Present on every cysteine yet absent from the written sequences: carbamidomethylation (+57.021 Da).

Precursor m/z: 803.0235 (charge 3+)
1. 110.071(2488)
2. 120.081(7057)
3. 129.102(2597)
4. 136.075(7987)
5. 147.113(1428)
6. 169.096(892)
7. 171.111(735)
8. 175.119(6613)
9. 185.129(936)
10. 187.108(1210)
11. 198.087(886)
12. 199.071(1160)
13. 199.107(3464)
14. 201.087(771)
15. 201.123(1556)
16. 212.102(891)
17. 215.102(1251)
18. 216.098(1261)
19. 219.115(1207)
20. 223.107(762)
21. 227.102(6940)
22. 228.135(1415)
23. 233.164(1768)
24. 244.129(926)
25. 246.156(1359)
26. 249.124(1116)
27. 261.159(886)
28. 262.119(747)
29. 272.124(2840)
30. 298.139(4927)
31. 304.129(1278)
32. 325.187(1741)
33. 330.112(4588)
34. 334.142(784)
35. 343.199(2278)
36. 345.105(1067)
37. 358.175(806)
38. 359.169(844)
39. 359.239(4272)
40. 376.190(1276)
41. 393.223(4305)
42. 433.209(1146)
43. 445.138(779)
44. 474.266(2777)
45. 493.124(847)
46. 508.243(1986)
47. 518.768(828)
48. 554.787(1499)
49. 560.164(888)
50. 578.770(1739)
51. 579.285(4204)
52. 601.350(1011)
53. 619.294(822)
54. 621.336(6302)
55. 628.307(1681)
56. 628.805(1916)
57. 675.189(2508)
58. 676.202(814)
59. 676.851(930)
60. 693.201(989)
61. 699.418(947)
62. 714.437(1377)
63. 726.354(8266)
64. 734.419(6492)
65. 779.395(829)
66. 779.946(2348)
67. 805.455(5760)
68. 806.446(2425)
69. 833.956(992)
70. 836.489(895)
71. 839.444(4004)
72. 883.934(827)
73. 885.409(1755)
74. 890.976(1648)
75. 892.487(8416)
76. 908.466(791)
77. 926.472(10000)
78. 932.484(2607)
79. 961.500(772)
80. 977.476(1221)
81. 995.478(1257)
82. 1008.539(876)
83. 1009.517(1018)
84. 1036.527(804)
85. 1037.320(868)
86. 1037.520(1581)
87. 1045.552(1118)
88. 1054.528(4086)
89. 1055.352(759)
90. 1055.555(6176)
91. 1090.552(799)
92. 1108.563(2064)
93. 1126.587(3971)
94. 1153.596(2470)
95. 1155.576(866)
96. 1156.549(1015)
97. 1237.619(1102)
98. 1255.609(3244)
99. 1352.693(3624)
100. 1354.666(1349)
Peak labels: {"y1 +R": 175.119, "y2 +A": 246.156, "y3 +L": 359.239, "y4 +D": 474.266, "y5 +F": 621.336, "y6 +L": 734.419, "y7 +A": 805.455, "y8 +S": 892.487, "y9 +Y": 1055.555, "y10 +A": 1126.587, "y12 +PE": 1352.693, "y12^2+": 676.851, "b2 +EA": 201.087, "b6": 693.201, "b9 +FNT": 1055.352, "y10-H2O^2+": 554.787, "y11-H2O": 1237.619, "b3-H2O": 330.112, "b4-H2O": 445.138, "b5-H2O": 560.164, "b6-H2O": 675.189, "int(TP-CO)": 171.111, "int(AL)": 185.129, "int(NT-H2O)": 198.087, "int(TP)": 199.107, "int(NT)": 216.098, "int(PE)": 227.102, "int(LF-CO)": 233.164, "int(LF)": 261.159, "int(FN)": 262.119, "int(PEA)": 298.139, "int(M(ox)DDD)": 493.124, "immonium F": 120.081, "immonium Y": 136.075}
Matches:
1. EAM(ox)DDDFNTPEAYSALFDLAR: confident
Mods: oxidation on M3 | Calculated monoisotopic mass: 2406.0322 Da | Intensity explained: 48% | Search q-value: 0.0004 | Precursor neutral mass: 2406.049 Da

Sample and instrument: The digestion used trypsin. Mass spectrometer Q Exactive, fragmentation HCD.